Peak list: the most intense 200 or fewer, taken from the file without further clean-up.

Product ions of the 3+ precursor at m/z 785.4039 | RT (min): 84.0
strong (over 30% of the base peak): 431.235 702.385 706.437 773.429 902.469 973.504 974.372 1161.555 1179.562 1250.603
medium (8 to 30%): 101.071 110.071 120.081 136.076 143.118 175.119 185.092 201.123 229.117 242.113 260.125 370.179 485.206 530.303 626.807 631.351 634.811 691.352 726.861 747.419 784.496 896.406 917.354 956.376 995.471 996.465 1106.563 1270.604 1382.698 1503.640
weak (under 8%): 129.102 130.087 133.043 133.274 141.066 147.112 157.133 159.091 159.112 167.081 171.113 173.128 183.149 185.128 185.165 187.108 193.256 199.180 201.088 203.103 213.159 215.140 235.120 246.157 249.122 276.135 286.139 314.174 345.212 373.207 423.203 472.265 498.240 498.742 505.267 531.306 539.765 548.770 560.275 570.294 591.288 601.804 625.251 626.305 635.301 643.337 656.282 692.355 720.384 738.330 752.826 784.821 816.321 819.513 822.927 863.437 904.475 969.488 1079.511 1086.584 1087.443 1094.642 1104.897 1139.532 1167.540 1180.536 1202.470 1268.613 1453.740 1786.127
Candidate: none found
Observed mass: 2353.190 Da

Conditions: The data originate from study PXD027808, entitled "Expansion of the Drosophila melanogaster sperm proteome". The origin of the sample is Drosophila melanogaster. Peptides were generated by digestion with trypsin. Measured on Q Exactive.